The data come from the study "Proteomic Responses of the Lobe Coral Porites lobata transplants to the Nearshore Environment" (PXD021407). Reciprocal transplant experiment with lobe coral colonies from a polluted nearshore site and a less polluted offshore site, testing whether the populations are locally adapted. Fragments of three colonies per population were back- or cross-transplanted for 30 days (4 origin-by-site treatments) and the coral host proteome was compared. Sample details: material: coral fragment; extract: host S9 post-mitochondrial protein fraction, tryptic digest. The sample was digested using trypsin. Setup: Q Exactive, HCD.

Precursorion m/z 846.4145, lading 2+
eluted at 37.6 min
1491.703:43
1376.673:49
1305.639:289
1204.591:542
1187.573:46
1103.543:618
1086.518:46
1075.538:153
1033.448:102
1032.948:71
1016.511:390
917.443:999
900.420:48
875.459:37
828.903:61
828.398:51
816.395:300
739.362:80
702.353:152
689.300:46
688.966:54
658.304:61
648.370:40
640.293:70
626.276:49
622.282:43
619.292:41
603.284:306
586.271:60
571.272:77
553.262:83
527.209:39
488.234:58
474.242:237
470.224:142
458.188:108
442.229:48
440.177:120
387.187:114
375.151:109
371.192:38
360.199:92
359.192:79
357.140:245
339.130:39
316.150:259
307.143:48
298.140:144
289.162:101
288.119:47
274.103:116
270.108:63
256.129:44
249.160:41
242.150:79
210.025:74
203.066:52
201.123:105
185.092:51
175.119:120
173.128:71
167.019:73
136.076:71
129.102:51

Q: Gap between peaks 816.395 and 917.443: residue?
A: Peak-to-peak difference 101.048; matches threonine (T), residue mass 101.048.

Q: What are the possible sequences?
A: ISDATTSVTNVENANR, probability 0.99

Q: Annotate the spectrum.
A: y8 at 917.443; y10 at 1103.543; y11 at 1204.591; y9 at 1016.511; y5 at 603.284; y7 at 816.395; y12 at 1305.639; b3 at 316.150; y4 at 474.242; y6 at 702.353; b3-H2O at 298.140; b5-H2O at 470.224; y1 at 175.119; internal-SDA at 274.103; b4 at 387.187; internal-SDAT at 375.151; b2 at 201.123; y2 at 289.162; y3 at 360.199; a4 at 359.192; b6-H2O at 571.272; a2 at 173.128; internal-DAT-H2O at 270.108; b7-H2O at 658.304; b5 at 488.234; internal-SD at 203.066; y13 at 1376.673; y8-NH3 at 900.420; internal-DAT at 288.119; y10-NH3 at 1086.518; y11-NH3 at 1187.573; y14 at 1491.703

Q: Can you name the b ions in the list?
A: b2, b3, b4 and b5.

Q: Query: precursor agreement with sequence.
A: The theoretical m/z is 846.4134, which gives an error of +1.3 ppm.

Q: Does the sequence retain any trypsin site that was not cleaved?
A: There are none.